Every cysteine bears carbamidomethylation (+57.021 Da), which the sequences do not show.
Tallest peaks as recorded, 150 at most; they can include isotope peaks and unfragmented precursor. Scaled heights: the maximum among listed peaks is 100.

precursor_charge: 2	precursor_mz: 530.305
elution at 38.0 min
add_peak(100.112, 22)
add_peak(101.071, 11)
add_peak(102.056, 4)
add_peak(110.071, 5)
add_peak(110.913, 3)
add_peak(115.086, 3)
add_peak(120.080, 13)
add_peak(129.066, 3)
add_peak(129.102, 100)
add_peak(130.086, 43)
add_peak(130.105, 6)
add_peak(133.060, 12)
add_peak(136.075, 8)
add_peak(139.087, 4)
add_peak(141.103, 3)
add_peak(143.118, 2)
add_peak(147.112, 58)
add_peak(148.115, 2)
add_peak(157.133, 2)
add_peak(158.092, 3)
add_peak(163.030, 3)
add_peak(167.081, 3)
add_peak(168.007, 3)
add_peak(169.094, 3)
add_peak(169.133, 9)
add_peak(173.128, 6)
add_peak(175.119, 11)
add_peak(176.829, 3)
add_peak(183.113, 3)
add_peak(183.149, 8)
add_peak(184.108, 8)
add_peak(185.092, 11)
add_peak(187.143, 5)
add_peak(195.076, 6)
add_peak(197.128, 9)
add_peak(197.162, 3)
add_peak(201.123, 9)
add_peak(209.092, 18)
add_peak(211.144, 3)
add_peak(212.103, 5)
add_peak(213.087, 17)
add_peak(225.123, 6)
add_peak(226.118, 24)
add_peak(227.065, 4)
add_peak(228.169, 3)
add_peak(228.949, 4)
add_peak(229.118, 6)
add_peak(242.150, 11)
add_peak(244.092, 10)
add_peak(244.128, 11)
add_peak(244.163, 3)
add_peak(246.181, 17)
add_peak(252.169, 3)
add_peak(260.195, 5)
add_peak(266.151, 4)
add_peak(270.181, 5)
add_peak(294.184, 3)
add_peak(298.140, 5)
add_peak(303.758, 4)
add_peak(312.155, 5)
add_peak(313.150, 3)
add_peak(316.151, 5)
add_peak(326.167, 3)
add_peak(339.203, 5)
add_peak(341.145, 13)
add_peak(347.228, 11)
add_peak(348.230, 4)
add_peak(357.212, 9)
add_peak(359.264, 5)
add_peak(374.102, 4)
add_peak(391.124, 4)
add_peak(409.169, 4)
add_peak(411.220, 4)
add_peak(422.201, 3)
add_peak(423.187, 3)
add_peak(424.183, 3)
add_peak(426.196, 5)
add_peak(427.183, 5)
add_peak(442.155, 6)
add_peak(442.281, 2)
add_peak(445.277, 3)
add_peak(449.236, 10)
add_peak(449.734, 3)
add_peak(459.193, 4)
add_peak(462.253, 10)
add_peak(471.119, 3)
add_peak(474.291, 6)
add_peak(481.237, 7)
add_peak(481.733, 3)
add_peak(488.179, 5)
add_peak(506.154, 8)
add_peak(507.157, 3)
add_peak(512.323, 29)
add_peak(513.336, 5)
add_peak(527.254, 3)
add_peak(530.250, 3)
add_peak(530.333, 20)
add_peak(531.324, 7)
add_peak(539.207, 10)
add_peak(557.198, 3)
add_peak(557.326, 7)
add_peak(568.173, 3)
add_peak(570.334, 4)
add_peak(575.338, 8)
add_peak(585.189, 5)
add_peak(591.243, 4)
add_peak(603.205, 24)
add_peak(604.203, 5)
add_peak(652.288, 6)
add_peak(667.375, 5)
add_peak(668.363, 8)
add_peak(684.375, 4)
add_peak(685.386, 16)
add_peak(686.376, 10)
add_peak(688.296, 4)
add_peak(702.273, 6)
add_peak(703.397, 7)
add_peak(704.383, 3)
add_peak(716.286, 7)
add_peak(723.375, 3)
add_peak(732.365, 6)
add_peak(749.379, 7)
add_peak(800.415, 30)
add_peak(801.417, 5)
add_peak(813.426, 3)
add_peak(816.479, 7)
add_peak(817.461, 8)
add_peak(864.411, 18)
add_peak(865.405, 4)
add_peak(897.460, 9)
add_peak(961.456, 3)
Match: DKIQLDSLK (high, 99%)
Modifications: none
Backbone bonds with an ion: 7 of 8
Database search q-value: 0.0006
Source protein: Stretchin-Mlck, isoform R (Strn-Mlck, A1ZA73)
Organism: Drosophila melanogaster
Precursor neutral mass: 1058.595 Da
Stretches of unproven order: D1-K2
What each peak is:
y1: 147.112
y2: 260.195
y3: 347.228
y4: 462.253
y5: 575.338
y6: 703.397
y7: 816.479
b2: 244.128
b3: 357.212
b7: 800.415
y1-H2O: 129.102
y1-NH3: 130.086
y5-H2O: 557.326
y6-H2O: 685.386
y6-NH3: 686.376
b2-H2O: 226.118
b3-H2O: 339.203
internal LDS-H2O: 298.140
internal LDS: 316.151
Q immonium: 101.071
y1-H2O isotope: 130.105
y1 isotope: 148.115
y3 isotope: 348.230
b7 isotope: 801.417
Looks chimeric with: VPDQM[+15.9949]DIVK, 2+, precursor 530.77. Ions: b2 197.128, y2 246.181, b3 312.155, y3 359.264, y4 474.291, b6 702.273, y6 749.379, y7 864.411

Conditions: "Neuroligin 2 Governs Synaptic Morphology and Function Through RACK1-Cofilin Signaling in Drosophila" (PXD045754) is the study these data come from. Sample origin: Drosophila melanogaster. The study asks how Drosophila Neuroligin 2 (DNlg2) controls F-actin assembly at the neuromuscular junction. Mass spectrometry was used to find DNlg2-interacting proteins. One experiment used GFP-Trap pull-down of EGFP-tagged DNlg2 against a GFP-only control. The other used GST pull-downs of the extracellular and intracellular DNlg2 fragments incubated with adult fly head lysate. The sample: extract: affinity pull-down. Enzyme: trypsin. Setup: Q Exactive, HCD.